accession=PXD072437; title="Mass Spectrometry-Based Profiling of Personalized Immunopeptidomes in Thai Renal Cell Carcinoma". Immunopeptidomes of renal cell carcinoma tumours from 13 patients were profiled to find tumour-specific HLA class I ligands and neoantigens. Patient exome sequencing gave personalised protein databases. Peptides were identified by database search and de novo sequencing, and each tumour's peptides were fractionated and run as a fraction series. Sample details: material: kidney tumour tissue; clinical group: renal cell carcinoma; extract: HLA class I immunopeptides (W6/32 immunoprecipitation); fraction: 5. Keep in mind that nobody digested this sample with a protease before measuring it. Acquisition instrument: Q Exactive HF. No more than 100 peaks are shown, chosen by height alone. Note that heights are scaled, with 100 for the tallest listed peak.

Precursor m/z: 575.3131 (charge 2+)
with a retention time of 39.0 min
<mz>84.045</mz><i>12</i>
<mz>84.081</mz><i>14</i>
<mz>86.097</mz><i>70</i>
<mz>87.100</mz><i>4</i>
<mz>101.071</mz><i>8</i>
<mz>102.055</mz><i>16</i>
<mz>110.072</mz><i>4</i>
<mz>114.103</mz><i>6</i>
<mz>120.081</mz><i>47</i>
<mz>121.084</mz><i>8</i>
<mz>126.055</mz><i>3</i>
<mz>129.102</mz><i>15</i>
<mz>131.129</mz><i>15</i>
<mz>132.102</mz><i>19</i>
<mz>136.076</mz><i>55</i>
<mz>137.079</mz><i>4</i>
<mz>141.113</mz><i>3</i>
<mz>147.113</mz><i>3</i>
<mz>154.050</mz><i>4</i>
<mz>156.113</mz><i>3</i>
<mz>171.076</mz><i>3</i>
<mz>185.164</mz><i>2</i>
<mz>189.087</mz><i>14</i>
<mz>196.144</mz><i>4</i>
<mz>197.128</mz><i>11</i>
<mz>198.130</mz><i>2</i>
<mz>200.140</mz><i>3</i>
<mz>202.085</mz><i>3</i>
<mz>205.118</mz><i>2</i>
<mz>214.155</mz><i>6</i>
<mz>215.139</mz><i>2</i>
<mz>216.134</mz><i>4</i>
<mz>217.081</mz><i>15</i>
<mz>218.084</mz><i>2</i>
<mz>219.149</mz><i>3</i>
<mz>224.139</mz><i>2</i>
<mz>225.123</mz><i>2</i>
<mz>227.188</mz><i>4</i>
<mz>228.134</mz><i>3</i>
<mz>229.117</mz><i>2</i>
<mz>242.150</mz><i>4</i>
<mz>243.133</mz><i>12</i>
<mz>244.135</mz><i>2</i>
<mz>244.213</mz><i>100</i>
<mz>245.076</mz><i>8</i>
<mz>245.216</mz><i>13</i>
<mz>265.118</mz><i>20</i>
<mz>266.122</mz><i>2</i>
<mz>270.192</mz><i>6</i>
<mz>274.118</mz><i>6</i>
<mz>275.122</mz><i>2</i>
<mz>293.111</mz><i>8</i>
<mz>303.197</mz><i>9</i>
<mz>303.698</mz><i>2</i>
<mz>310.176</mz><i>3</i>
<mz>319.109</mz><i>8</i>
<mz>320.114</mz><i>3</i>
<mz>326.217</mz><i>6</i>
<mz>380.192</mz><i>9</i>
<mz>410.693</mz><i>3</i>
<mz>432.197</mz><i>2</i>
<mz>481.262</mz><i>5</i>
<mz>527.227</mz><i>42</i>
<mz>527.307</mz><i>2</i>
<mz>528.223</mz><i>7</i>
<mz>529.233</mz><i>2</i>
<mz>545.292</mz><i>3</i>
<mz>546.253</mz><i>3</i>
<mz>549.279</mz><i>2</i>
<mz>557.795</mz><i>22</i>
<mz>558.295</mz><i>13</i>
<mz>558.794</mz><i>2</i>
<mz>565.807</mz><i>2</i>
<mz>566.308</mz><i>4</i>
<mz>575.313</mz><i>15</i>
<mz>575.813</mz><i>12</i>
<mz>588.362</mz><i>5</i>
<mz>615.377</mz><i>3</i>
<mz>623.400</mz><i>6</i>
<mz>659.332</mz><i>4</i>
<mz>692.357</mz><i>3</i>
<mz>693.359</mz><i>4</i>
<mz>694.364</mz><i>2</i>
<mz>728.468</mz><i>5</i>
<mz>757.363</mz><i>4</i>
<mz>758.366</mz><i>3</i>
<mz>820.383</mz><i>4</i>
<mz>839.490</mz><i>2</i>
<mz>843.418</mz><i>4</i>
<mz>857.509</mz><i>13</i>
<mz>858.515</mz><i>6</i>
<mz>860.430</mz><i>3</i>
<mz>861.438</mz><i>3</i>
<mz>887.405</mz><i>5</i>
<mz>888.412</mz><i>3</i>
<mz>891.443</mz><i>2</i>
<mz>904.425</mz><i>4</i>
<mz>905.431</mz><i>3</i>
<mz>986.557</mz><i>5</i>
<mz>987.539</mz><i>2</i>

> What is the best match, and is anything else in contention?
YEELERVVL
Est. probability: 99%
Lower-ranked matches: none

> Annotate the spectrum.
132.102 is y1, 615.377 is y5, 728.468 is y6, 857.509 is y7, 986.557 is y8, 293.111 is b2, 820.383 is b6, 410.693 is b6 2+, 839.490 is y7-H2O, 265.118 is a2, 566.308 is precursor-H2O 2+, 575.313 is precursor 2+, 84.045 is immonium E-H2O, 86.097 is immonium L/I, 102.055 is immonium E, 136.076 is immonium Y, 87.100 is immonium L/I 13C, 137.079 is immonium Y 13C, 266.122 is a2 13C, 575.813 is precursor 2+ 13C, 858.515 is y7 13C

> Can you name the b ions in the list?
b2 and b6.

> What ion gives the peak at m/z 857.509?
The peak at m/z 857.509 comes from y7, that is, the last 7 residues (ELERVVL), charge 1+.

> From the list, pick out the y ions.
y1, y5, y6, y7 and y8.